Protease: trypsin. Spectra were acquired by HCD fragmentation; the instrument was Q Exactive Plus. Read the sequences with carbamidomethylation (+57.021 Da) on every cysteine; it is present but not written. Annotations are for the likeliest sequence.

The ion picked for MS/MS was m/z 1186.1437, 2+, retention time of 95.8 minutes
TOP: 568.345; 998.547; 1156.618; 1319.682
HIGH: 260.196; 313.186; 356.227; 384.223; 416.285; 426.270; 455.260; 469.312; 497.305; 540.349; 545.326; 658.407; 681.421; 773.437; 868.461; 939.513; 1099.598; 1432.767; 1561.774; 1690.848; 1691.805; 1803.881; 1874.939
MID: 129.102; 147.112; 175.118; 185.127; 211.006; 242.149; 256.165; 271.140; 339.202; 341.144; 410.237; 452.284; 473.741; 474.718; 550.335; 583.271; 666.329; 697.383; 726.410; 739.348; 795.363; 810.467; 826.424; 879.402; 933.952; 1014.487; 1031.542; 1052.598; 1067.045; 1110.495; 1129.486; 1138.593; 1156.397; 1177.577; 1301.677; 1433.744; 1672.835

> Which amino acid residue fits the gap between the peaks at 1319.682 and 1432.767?
The spacing comes out at 113.085. That corresponds to leucine or isoleucine (L/I), residue mass 113.084.

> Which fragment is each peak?
129.10 y1-H2O; 147.11 y1; 185.13 b2; 242.15 int. AGL; 256.17 b3; 260.20 y2; 271.14 int. AAAG; 313.19 int. AAGL; 341.14 int. PQD; 356.23 a5; 384.22 b5; 416.29 y4; 469.31 a6; 497.31 b6; 540.35 a7; 545.33 y5; 550.34 b7-H2O; 568.35 b7; 583.27 int. PQDIE; 658.41 y6; 681.42 b8; 773.44 y7; 810.47 b9; 939.51 b10; 998.55 y9; 1052.60 b11; 1099.60 y10; 1138.59 y11-H2O; 1156.62 y11; 1301.68 y12-H2O; 1319.68 y12; 1432.77 y13; 1672.84 y15-H2O; 1690.85 y15

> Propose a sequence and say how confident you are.
1) IAAAGLAIEELYGTPQDIEGVIK | 98%

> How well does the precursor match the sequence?
Calculated m/z: 1186.1414; error: +1.9 ppm.